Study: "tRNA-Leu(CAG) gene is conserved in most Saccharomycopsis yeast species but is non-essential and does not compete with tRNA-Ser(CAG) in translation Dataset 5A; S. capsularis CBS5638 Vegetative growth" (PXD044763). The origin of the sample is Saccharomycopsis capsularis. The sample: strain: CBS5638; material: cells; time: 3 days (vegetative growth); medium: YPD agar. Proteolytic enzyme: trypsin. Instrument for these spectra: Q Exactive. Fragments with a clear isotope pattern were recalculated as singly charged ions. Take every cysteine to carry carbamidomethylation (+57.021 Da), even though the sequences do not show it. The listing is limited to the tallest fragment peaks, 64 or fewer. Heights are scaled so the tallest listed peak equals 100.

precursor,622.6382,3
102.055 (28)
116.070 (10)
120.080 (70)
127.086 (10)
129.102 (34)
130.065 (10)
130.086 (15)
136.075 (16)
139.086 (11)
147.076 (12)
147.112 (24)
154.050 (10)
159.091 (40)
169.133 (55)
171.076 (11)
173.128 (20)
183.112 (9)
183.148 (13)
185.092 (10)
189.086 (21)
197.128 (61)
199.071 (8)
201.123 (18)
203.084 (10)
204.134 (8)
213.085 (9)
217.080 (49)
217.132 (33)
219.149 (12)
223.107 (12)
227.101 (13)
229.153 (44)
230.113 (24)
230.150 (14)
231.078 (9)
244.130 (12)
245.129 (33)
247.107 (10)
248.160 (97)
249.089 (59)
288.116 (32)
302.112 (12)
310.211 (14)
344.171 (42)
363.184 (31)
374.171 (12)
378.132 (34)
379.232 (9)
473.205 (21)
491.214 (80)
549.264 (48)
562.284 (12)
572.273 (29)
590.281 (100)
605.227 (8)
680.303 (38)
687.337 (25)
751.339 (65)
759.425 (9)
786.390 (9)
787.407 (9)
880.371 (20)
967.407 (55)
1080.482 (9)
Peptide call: M(ox)TELVPVLSEAMWDTK - 0.99
Theoretical neutral mass: 1864.8951 Da
Precursor error: -1.2 ppm
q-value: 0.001
Source protein: Translation elongation factor EF-3 (DASC09_002270, A0AAV5QDZ7)
Protein positions: 169-184
Stretches of unproven order: M1-T2
Assigned peaks:
102.06: immonium E
116.07: y2-17^2+
129.10: y1-18
130.09: y1-17
147.11: y1
159.09: immonium W
169.13: int(VP-28)
173.13: int(LS-28)
183.11: int(LS-18)
185.09: b2-64
189.09: int(SE-28)
197.13: int(VP)
199.07: int(SE-18)
201.12: int(LS)
203.08: int(AM)
217.08: int(SE)
230.15: y2-18
231.08: b2-18
248.16: y2
249.09: b2
288.12: int(SEA)
302.11: int(WD)
310.21: int(LVP)
363.18: y3
378.13: b3
473.21: b4-18
491.21: b4
549.26: y4
562.28: a5
572.27: b5-18
590.28: b5
680.30: y5
687.34: b6
751.34: y6
786.39: b7
880.37: y7
967.41: y8
1080.48: y9